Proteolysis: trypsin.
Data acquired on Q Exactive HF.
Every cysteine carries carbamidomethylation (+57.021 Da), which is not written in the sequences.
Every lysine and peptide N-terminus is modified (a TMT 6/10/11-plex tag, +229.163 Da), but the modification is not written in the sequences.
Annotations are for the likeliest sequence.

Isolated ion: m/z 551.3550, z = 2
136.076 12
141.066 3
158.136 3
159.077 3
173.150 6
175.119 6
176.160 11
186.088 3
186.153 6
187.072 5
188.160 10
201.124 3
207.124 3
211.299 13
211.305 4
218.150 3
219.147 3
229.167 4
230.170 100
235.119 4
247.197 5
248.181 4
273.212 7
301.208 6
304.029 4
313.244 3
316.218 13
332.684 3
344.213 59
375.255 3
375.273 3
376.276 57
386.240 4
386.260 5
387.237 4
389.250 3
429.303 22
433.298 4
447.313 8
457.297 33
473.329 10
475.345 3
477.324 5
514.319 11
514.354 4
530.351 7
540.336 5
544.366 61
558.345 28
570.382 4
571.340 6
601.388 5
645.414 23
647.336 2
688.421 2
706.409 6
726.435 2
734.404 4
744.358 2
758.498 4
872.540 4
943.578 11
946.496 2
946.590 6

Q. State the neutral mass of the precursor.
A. 1100.695 Da; that is (m/z − 1.00728) times 2.

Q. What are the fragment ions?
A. 376.28: y1 | 473.33: y2 | 544.37: y3 | 645.41: y4 | 301.21: b1 | 457.30: b3 | 558.35: b4 | 726.44: b6 | 540.34: b4-H2O | 273.21: a1 | 429.30: a3 | 530.35: a4 | 230.17: whole tag

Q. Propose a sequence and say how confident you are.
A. AGVTAPK (95%)

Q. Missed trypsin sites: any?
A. None present.

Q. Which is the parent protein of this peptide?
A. Ankyrin repeat and LEM domain-containing protein 2 (Ankle2, Q6P1H6), residues 195 to 201.

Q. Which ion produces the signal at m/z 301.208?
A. m/z: 301.208 | Ion: b1 | Description: the first residue (A), charge 1+

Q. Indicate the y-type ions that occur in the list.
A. y1, y2, y3 and y4.